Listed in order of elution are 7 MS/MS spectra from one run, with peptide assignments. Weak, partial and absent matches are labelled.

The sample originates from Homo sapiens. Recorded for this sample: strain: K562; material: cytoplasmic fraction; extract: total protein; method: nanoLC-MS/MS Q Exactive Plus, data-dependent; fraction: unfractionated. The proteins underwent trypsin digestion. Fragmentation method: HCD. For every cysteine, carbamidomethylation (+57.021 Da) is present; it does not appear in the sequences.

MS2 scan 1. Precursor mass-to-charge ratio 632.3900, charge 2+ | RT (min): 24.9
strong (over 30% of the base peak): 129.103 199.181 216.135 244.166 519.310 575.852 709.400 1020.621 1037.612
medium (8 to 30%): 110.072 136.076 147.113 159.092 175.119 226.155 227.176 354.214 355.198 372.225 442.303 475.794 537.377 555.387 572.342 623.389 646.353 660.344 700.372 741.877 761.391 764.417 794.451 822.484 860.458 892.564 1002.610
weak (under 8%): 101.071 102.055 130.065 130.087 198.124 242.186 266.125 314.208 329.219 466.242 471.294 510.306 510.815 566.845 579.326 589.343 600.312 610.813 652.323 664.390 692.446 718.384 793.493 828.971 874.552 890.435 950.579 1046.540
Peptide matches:
* ILSKLHTVQPK	very likely
Explained intensity: 77%; Neutral mass: 1262.765 Da; Order taken from the database: none
Identified fragments: 101.071 -> imm(Q), 110.072 -> imm(H), 129.103 -> y1-H2O, 130.087 -> y1-NH3, 147.113 -> y1, 198.124 -> internal-SK-H2O, 199.181 -> a2, 216.135 -> internal-SK, 226.155 -> y2-H2O, 227.176 -> b2, 242.186 -> internal-KL, 244.166 -> y2, 314.208 -> b3, 329.219 -> internal-LSK, 354.214 -> y3-H2O, 372.225 -> y3, 442.303 -> b4, 466.242 -> internal-HTVQ, 471.294 -> y4, 475.794 -> y8++, 510.306 -> y9-H2O++, 510.815 -> b9++, 519.310 -> y9++, 537.377 -> b5-H2O, 555.387 -> b5, 566.845 -> y10-H2O++, 572.342 -> y5, 575.852 -> y10++, 623.389 -> precursor-H2O++, 692.446 -> b6, 709.400 -> y6, 793.493 -> b7, 822.484 -> y7, 874.552 -> b8-H2O, 892.564 -> b8, 950.579 -> y8, 1002.610 -> b9-H2O, 1020.621 -> b9, 1037.612 -> y9

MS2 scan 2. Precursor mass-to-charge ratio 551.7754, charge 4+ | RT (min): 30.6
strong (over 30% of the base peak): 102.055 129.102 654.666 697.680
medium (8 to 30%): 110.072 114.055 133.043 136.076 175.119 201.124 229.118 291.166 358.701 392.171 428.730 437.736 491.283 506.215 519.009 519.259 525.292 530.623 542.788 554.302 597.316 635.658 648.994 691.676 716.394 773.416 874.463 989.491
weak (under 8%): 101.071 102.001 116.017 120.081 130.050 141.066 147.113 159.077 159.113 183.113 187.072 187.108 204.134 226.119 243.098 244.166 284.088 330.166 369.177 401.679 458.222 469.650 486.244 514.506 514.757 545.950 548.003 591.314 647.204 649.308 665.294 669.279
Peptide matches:
* [Acetyl]-AEGDEAARGQQPHQGLWRR	very likely
Explained intensity: 41%; Neutral mass: 2203.072 Da; Order taken from the database: A7-Q11, P12-R18
Identified fragments: 101.071 -> imm(Q), 102.055 -> imm(E), 110.072 -> imm(H), 114.055 -> b1, 175.119 -> y1, 243.098 -> b2, 525.292 -> y8++, 530.623 -> y13+++, 554.302 -> y14+++, 597.316 -> y15+++, 635.658 -> y16+++, 654.666 -> y17+++, 697.680 -> y18+++

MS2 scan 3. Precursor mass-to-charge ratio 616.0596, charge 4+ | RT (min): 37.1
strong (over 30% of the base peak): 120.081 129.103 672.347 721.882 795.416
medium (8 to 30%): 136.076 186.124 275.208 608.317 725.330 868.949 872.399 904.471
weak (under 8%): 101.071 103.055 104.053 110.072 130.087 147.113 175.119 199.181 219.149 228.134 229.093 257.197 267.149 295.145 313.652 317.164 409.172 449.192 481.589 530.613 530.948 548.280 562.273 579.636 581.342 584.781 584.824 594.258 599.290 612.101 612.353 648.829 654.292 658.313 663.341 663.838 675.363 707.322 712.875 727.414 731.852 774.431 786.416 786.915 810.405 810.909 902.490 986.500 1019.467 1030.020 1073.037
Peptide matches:
* GKMSSYAFFVQTCREEHKKK	near certain
Explained intensity: 80%; Neutral mass: 2460.209 Da; Order taken from the database: G1-K2, S4-Y6, T12-K18
Identified fragments: 101.071 -> imm(Q), 104.053 -> imm(M), 110.072 -> imm(H), 120.081 -> imm(F), 129.103 -> y1-H2O, 130.087 -> y1-NH3, 136.076 -> imm(Y), 147.113 -> y1, 186.124 -> b2, 228.134 -> internal-VQ, 257.197 -> y2-H2O, 267.149 -> internal-FF-CO, 275.208 -> y2, 295.145 -> internal-FF, 317.164 -> b3, 409.172 -> internal-SSYA, 481.589 -> y11+++, 530.613 -> y12+++, 530.948 -> y12+++ 13C, 579.636 -> y13+++, 608.317 -> y9++, 654.292 -> b6, 663.341 -> y10-H2O++, 663.838 -> y10-NH3++, 672.347 -> y10++, 707.322 -> b7-H2O, 712.875 -> y11-H2O++, 721.882 -> y11++, 725.330 -> b7, 786.416 -> y12-H2O++, 786.915 -> y12-H2O++ 13C, 795.416 -> y12++, 868.949 -> y13++, 872.399 -> b8, 904.471 -> y14++, 1019.467 -> b9, 1073.037 -> y17++

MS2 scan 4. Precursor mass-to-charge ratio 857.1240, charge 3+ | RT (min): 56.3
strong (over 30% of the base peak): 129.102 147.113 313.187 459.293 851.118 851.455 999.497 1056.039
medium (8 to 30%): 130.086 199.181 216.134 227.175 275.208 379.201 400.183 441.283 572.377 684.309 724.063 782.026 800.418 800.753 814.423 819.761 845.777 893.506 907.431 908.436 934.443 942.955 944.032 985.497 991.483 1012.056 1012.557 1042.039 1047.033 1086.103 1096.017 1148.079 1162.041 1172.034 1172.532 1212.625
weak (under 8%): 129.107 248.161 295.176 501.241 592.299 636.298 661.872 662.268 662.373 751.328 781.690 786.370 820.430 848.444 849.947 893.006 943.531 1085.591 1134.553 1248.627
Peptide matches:
* LGNDFHTNKRVCEEIAIIPSKK	near certain
Explained intensity: 76%; Neutral mass: 2568.350 Da; Order taken from the database: L1-G2, N3-D4, N8-R10, V11-E13, E14-I15, P19-S20
Identified fragments: 129.102 -> y1-H2O, 130.086 -> y1-NH3, 147.113 -> y1, 199.181 -> internal-II-CO, 216.134 -> internal-SK, 227.175 -> internal-II, 275.208 -> y2, 295.176 -> internal-PSK-H2O, 313.187 -> internal-PSK, 400.183 -> b4, 441.283 -> y4-H2O, 459.293 -> y4, 572.377 -> y5, 592.299 -> b10++, 684.309 -> b6, 786.370 -> b13++, 800.418 -> y20+++, 800.753 -> y20+++ 13C, 851.118 -> precursor-H2O+++, 851.455 -> precursor-NH3+++, 893.006 -> y15++, 893.506 -> y15++ 13C, 907.431 -> b15++, 934.443 -> b16-NH3++, 942.955 -> b16++, 943.531 -> y16++, 944.032 -> y16++ 13C, 999.497 -> b17++, 1012.056 -> y17++, 1012.557 -> y17++ 13C, 1047.033 -> b18-H2O++, 1056.039 -> b18++, 1085.591 -> y18++, 1148.079 -> b20++

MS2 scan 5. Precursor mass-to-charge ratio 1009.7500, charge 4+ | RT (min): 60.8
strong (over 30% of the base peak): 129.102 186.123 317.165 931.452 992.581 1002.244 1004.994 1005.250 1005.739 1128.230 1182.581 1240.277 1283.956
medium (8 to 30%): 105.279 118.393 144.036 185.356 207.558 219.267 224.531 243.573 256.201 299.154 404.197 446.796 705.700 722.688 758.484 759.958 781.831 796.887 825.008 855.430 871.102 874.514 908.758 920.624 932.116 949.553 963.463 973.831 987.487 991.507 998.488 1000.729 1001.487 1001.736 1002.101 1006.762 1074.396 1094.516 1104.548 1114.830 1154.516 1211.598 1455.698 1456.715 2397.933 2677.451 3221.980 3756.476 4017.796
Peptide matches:
* GKMSSYAFFVQTCREEHKKKHPDASVNFSEFSKK as its M+1 isotope	toss-up
Neutral mass: 4034.971 Da (M+1 peak)
Identified fragments: 129.102 -> y1-H2O, 186.123 -> b2, 299.154 -> b3-H2O, 317.165 -> b3, 404.197 -> b4, 796.887 -> y14++, 855.430 -> y7-NH3, 931.452 -> b23+++, 1004.994 -> precursor-H2O++++, 1005.250 -> precursor-NH3++++, 1240.277 -> y31+++, 1283.956 -> y32+++, 1455.698 -> y13

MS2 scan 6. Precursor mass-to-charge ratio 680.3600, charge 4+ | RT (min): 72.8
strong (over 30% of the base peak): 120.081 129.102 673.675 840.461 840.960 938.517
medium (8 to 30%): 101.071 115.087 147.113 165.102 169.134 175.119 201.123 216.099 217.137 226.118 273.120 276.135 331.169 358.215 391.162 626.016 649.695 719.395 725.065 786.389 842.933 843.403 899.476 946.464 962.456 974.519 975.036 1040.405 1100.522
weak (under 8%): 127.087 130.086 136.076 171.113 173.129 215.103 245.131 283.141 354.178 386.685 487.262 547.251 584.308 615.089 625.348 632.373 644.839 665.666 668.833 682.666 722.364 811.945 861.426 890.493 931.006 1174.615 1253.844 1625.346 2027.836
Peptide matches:
* FQDVGPQAPVGSVYQKTNAVSEIKR	very likely
Explained intensity: 42%; Neutral mass: 2717.411 Da; Order taken from the database: F1-Q2, V4-G5, P6-Q7, P9-V10, S12-V20, S21-K24
Identified fragments: 101.071 -> imm(Q), 120.081 -> imm(F), 136.076 -> imm(Y), 175.119 -> y1, 276.135 -> b2, 283.141 -> internal-GPQ, 354.178 -> internal-GPQA, 391.162 -> b3, 547.251 -> b5, 626.016 -> y17+++, 632.373 -> y5, 649.695 -> y18+++, 811.945 -> y14++, 840.461 -> y15++, 840.960 -> y15++ 13C, 843.403 -> b8, 938.517 -> y17++

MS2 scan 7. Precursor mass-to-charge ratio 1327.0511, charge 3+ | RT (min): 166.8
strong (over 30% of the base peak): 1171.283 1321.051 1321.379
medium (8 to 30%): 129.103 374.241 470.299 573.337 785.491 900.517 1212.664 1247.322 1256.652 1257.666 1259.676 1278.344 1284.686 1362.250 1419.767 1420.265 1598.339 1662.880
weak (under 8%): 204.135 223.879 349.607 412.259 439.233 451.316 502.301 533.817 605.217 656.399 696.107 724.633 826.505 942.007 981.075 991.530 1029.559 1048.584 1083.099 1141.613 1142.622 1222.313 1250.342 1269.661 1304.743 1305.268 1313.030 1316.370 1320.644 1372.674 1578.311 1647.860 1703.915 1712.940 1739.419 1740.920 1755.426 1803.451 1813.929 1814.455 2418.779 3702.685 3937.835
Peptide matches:
* KILDSVGIEADDDRLNKVISELNGKNIEDVIAQGIGK	near certain
Explained intensity: 61%; Neutral mass: 3978.131 Da; Order taken from the database: K1-D4, S5-V6, G7-I8, E9-D11, R14-K17, I19-L22, G24-K25, N26-I27, V30-I31, G34-I35, G36-K37
Identified fragments: 129.103 -> y1-H2O, 204.135 -> y2, 374.241 -> y4, 412.259 -> internal-VIAQ, 470.299 -> b4, 502.301 -> y5, 573.337 -> y6, 656.399 -> b6, 785.491 -> y8, 826.505 -> b8, 900.517 -> y9, 942.007 -> b17++, 991.530 -> b18++, 1029.559 -> y10, 1141.613 -> b11, 1142.622 -> b11 13C, 1212.664 -> b22++, 1256.652 -> b12, 1257.666 -> b12 13C, 1269.661 -> b23++, 1304.743 -> y24++, 1321.051 -> precursor-H2O+++, 1321.379 -> precursor-NH3+++, 1362.250 -> b25++, 1419.767 -> y26++, 1420.265 -> y26++ 13C, 1703.915 -> b31++, 1739.419 -> b32++, 1755.426 -> y33++, 1803.451 -> b33++